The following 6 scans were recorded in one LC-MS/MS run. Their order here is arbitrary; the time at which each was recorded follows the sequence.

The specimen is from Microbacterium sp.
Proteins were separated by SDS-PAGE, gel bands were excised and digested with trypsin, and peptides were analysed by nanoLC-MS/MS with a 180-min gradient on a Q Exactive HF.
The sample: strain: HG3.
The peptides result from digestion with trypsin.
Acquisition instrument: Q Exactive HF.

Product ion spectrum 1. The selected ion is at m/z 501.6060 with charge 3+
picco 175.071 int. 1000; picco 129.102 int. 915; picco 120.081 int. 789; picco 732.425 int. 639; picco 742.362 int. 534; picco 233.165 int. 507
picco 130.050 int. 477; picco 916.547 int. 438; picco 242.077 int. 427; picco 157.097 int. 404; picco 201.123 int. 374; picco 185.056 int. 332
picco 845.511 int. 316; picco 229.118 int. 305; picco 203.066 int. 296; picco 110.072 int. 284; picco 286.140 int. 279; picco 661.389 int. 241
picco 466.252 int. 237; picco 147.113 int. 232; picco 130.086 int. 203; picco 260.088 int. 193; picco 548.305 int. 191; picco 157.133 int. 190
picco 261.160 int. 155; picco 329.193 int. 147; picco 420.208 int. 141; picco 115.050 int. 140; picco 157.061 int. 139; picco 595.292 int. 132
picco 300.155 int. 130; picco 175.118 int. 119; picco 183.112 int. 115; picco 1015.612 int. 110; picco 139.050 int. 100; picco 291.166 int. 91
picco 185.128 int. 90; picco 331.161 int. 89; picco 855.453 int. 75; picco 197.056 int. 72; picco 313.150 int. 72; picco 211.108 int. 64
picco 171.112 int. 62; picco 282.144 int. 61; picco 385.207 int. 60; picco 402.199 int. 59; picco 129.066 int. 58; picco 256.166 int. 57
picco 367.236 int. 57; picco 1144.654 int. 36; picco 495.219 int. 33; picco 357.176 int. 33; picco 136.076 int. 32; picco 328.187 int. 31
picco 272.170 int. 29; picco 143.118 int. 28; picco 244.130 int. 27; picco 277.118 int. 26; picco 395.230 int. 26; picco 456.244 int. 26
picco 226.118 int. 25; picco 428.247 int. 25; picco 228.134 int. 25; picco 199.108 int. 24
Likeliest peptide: DSGVEVAIALKEGSK
Confidence in the match: 99%
Alternatives: none found
Peak identities: 147.113 (y1+), 291.166 (y3+), 420.208 (y4+), 548.305 (y5+), 661.389 (y6+), 732.425 (y7+), 845.511 (y8+), 916.547 (y9+), 1015.612 (y10+), 1144.654 (y11+), 203.066 (b2+), 260.088 (b3+), 129.102 (y1-H2O+), 130.086 (y1-NH3+), 402.199 (y4-H2O+), 185.056 (b2-H2O+), 242.077 (b3-H2O+), 175.071 (a2+), 226.118 (internal-SGV-H2O), 244.130 (internal-SGV), 256.166 (internal-AIA), 282.144 (internal-EVA-H2O), 286.140 (internal-GVE), 300.155 (internal-EVA), 328.187 (internal-VEV), 385.207 (internal-GVEV), 428.247 (internal-LKEG)
RT (min): 48.6

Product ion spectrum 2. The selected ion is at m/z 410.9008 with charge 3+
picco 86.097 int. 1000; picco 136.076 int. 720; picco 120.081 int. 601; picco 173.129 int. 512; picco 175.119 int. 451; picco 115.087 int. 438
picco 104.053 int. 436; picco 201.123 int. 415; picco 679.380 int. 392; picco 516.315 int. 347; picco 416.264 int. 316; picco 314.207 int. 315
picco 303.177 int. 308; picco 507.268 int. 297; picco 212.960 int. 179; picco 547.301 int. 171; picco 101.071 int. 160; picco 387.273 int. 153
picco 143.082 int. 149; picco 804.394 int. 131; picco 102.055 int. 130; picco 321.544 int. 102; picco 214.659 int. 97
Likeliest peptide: TVLIQEMIQR
Confidence in the match: 99%
Alternatives: none found
Peak identities: 175.119 (y1+), 303.177 (y2+), 416.264 (y3+), 547.301 (y4+), 804.394 (y6+), 201.123 (b2+), 314.207 (b3+), 173.129 (a2+), 86.097 (imm(L/I)), 101.071 (imm(Q)), 102.055 (imm(E)), 104.053 (imm(M))
RT (min): 68.7

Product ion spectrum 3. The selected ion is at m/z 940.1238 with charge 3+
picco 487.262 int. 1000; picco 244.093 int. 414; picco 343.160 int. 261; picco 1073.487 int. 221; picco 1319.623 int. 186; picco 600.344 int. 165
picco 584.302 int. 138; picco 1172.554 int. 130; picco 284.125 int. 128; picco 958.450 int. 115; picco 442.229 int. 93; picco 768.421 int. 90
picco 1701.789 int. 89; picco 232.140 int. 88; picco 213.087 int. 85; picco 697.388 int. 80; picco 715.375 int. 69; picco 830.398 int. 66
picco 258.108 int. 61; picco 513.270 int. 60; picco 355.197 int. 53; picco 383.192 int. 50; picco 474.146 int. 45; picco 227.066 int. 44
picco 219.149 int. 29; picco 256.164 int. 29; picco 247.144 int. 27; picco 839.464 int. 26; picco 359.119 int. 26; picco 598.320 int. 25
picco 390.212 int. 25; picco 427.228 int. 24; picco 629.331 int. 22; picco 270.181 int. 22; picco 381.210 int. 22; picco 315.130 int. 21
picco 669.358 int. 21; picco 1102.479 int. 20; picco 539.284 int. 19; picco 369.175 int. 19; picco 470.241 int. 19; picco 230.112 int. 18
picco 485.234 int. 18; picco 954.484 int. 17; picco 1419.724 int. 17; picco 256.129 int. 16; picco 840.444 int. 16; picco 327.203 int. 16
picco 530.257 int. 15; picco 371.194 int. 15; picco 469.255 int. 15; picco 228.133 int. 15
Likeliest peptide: DQVVAALAADYPDAVFVDQDDIPGTGR
Confidence in the match: 99%
Alternatives: none found
Peak identities: 232.140 (y2+), 390.212 (y4+), 487.262 (y5+), 600.344 (y6+), 715.375 (y7+), 830.398 (y8+), 958.450 (y9+), 1073.487 (y10+), 1172.554 (y11+), 1319.623 (y12+), 1701.789 (y16+), 244.093 (b2+), 343.160 (b3+), 442.229 (b4+), 513.270 (b5+), 584.302 (b6+), 697.388 (b7+), 768.421 (b8+), 839.464 (b9+), 954.484 (b10+), 469.255 (y5-H2O+), 470.241 (y5-NH3+), 227.066 (b2-NH3+), 213.087 (internal-PD), 219.149 (internal-VF-CO), 228.133 (internal-QV), 247.144 (internal-VF), 256.129 (internal-PGT), 256.164 (internal-AAL), 258.108 (internal-AAD), 270.181 (internal-VVA), 284.125 (internal-PDA), 327.203 (internal-QVV), 359.119 (internal-DQD), 371.194 (internal-LAAD), 383.192 (internal-PDAV), 474.146 (internal-DQDD), 530.257 (internal-PDAVF), 629.331 (internal-PDAVFV)
RT (min): 110.8

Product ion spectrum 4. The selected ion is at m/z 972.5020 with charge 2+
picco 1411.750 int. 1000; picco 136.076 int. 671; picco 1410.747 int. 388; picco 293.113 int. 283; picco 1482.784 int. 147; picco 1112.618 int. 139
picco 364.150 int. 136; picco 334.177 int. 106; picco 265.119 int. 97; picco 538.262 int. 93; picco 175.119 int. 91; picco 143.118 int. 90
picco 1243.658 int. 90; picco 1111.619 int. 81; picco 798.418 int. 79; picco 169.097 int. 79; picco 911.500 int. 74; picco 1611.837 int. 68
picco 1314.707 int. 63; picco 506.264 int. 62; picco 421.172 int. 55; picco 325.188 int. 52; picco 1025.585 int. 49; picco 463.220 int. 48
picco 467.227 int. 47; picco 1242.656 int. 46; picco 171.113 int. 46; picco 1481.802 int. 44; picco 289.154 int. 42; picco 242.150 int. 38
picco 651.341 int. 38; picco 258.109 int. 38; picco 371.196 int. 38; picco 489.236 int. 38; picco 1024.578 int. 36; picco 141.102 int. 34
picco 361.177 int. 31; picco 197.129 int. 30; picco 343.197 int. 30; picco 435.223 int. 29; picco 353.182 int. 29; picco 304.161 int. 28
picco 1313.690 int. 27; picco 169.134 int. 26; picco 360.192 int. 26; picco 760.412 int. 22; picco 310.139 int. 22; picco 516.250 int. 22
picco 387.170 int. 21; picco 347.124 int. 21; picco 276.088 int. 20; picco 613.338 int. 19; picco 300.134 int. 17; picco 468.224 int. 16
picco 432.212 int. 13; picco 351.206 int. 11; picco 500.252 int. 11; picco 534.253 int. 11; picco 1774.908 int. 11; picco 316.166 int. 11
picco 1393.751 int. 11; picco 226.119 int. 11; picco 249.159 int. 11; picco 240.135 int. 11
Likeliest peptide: GIYEAPAMSLLFIAYER
Confidence in the match: 98%
Alternatives: none found
Peak identities: 175.119 (y1+), 304.161 (y2+), 467.227 (y3+), 538.262 (y4+), 651.341 (y5+), 798.418 (y6+), 911.500 (y7+), 1024.578 (y8+), 1111.619 (y9+), 1242.656 (y10+), 1313.690 (y11+), 1410.747 (y12+), 1481.802 (y13+), 171.113 (b2+), 334.177 (b3+), 463.220 (b4+), 534.253 (b5+), 316.166 (b3-H2O+), 516.250 (b5-H2O+), 143.118 (a2+), 435.223 (a4+), 506.264 (a5+), 141.102 (internal-AP-CO), 169.097 (internal-AP), 240.135 (internal-APA), 265.119 (internal-YE-CO), 293.113 (internal-YE), 364.150 (internal-YEA), 387.170 (internal-PAMS), 500.252 (internal-PAMSL), 613.338 (internal-PAMSLL), 136.076 (imm(Y))
RT (min): 123.2

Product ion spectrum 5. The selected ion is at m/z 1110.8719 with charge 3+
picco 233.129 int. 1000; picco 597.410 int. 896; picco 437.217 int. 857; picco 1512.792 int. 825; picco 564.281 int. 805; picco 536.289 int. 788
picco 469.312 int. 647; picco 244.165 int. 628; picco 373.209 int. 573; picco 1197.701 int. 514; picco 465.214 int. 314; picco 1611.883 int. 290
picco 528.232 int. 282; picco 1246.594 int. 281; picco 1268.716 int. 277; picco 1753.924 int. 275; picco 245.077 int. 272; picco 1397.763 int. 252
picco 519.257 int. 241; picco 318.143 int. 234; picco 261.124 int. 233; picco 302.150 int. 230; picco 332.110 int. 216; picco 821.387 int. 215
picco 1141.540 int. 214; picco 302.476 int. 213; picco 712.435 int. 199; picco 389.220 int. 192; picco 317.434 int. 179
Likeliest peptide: FGPYVQENDPVSEDAAVDEATGEVVDKPKPK
Confidence in the match: 99%
Alternatives: none found
Peak identities: 244.165 (y2+), 469.312 (y4+), 597.410 (y5+), 712.435 (y6+), 1268.716 (y12+), 1397.763 (y13+), 1512.792 (y14+), 1753.924 (y17+), 302.150 (b3+), 465.214 (b4+), 564.281 (b5+), 821.387 (b7+), 437.217 (a4+), 536.289 (a5+), 233.129 (internal-PY-CO), 245.077 (internal-ED), 261.124 (internal-PY), 318.143 (internal-GPY), 332.110 (internal-SED), 528.232 (internal-PVSED)
RT (min): 61.8

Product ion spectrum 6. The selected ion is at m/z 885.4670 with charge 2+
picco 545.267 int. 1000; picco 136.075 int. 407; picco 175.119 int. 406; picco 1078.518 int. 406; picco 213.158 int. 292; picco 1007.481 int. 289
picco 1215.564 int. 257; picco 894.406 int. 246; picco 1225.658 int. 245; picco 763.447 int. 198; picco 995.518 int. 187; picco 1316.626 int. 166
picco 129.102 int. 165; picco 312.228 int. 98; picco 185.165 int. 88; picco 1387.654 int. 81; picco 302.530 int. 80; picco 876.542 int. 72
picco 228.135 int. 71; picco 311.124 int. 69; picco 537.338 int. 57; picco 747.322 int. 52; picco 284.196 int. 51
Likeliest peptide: VIVAATHAIFSDPASDR
Confidence in the match: 99%
Alternatives: none found
Peak identities: 175.119 (y1+), 545.267 (y5+), 747.322 (y7+), 894.406 (y8+), 1007.481 (y9+), 1078.518 (y10+), 1215.564 (y11+), 1316.626 (y12+), 1387.654 (y13+), 213.158 (b2+), 312.228 (b3+), 763.447 (b8+), 876.542 (b9+), 1225.658 (b12+), 537.338 (b6-H2O+), 185.165 (a2+), 284.196 (internal-IVA)
RT (min): 52.4